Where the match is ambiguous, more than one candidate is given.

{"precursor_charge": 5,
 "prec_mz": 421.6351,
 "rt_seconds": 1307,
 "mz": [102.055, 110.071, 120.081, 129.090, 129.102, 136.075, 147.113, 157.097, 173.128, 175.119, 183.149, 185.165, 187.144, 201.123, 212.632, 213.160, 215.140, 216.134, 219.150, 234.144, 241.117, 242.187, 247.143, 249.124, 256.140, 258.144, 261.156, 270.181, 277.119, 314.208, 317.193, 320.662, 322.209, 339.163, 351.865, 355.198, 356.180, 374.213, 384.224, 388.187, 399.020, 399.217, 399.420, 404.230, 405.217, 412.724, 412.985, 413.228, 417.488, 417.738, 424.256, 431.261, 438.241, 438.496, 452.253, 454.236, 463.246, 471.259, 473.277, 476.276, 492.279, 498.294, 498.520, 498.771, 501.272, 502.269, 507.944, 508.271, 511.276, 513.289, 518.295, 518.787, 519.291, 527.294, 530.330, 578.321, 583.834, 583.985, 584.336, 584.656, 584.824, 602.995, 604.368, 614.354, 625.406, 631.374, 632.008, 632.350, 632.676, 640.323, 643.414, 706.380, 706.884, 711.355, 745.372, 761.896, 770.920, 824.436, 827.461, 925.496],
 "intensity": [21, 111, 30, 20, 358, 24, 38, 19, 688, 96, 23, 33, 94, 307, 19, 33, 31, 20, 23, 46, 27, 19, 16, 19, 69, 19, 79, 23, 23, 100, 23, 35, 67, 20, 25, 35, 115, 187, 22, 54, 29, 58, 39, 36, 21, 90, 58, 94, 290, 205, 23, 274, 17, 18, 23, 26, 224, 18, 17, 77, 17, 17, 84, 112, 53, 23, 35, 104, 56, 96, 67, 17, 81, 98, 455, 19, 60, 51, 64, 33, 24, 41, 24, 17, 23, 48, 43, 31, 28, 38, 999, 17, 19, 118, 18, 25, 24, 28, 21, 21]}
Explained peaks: 102.055: imm(E); 129.102: y1-H2O; 136.075: imm(Y); 147.113: y1; 183.149: a2; 216.134: y2-H2O; 234.144: y2; 270.181: a3; 355.198: b4; 384.224: y6(2+); 399.020: y17(5+); 399.217: y17(5+) isotope; 399.420: y17(5+) 2nd isotope; 424.256: a5; 452.253: b5; 471.259: y11(3+); 476.276: y4; 583.985: y14(3+); 584.824: y9(2+); 602.995: y15(3+); 604.368: y5; 632.008: y16(3+); 706.380: y11(2+); 706.884: y11(2+) isotope; 761.896: y12-NH3(2+)
Best match: IPSGPIQDKWSKYKLESK [high, 90%]
Calculated monoisotopic mass: 2103.1364 Da | Intensity explained: 14% | From protein: succinate dehydrogenase (Amuc_0985, B2UQS9) | Location: 15-32 | Neutral mass: 2103.139 Da | Residues whose order the peaks leave open: I6-Q7, D8-K9, W10-K12, L15-E16
Probable second peptide in the scan: KEFILKTLAEHGAAR/4 at m/z 421.74, with 175.119: y1; 258.144: b2; 317.193: y3; 374.213: y4; 511.276: y5; 518.295: b4; 711.355: y7; 824.436: y8

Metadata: Material from Akkermansia muciniphila ATCC BAA-835 was analysed. The proteins underwent trypsin digestion. The instrument was Orbitrap Exploris 480, and the fragmentation method was HCD.